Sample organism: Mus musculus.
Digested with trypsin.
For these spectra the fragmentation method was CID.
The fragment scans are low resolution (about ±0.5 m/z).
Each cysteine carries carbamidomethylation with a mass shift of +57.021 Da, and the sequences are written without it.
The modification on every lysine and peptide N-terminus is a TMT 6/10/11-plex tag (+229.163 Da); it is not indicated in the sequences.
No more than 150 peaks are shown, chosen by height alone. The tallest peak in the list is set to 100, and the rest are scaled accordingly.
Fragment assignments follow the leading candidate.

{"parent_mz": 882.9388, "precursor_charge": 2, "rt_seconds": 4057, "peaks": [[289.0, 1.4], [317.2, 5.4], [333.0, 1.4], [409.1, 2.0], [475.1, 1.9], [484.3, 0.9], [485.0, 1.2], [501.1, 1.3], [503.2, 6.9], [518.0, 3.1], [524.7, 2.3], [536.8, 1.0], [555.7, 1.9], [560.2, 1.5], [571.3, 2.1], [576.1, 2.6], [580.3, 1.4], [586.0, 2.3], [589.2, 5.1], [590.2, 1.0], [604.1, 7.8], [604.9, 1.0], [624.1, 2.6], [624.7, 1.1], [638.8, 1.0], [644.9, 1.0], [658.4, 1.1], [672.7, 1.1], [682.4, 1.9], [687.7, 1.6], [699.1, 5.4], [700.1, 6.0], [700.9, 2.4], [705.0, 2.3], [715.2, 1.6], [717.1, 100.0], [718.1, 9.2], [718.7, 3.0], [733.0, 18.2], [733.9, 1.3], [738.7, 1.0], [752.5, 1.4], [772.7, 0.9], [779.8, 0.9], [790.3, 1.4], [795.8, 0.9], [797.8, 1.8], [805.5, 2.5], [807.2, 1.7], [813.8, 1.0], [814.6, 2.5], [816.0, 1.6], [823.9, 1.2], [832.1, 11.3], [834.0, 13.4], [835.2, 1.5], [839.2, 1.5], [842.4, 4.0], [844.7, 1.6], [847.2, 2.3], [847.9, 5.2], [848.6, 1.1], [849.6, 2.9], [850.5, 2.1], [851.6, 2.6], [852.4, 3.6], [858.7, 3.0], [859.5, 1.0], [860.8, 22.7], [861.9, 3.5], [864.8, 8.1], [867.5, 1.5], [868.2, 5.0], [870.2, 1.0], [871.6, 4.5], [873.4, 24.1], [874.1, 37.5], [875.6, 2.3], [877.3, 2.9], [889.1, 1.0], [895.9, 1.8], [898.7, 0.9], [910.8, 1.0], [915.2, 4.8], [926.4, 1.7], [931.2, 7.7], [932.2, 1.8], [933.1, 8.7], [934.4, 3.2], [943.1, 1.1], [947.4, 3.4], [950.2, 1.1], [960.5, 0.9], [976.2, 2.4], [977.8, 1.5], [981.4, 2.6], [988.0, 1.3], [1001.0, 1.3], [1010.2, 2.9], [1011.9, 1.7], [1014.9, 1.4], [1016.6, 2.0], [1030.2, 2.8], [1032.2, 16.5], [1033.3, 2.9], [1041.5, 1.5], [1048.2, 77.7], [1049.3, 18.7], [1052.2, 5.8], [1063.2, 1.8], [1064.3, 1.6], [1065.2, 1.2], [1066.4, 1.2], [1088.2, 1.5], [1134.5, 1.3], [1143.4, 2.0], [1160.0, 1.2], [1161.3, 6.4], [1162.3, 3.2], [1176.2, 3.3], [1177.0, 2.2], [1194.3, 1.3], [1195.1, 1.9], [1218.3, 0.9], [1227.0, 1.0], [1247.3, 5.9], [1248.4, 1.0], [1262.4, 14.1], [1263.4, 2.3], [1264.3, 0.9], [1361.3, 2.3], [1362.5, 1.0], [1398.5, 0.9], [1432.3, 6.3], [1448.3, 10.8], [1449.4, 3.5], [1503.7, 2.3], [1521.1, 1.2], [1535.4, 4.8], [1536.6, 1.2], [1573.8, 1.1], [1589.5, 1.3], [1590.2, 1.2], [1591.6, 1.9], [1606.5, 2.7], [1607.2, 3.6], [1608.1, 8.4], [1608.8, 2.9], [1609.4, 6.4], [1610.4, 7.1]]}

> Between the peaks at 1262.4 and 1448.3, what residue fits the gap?
The gap equals 185.9 and corresponds to tryptophan (W), which has a residue mass of 186.1.

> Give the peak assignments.
518.0 y(5); 717.1 y(7); 832.1 y(8); 931.2 y(9); 1032.2 y(10); 1161.3 y(11); 1262.4 y(12); 1448.3 y(13); 604.1 b(3); 733.0 b(4); 834.0 b(5); 933.1 b(6); 1048.2 b(7); 1176.2 b(8); 1247.3 b(9); 1361.3 b(10); 1432.3 b(11); 699.1 y(7)-18; 700.1 y(7)-17; 586.0 b(3)-18; 915.2 b(6)-18; 1030.2 b(7)-18; 576.1 a(3); 705.0 a(4); 874.1 p-18^2; 718.1 y(7) 13C; 733.9 b(4) 13C; 835.2 b(5) 13C; 932.2 y(9) 13C; 1033.3 y(10) 13C; 1049.3 b(7) 13C; 1162.3 y(11) 13C; 1177.0 b(8) 13C; 1248.4 b(9) 13C; 1263.4 y(12) 13C; 1449.4 y(13) 13C

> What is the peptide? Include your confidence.
SWTETVDQANAASR - almost certain

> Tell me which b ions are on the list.
b3, b4, b5, b6, b7, b8, b9, b10 and b11.

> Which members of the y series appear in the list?
y5, y7, y8, y9, y10, y11, y12 and y13.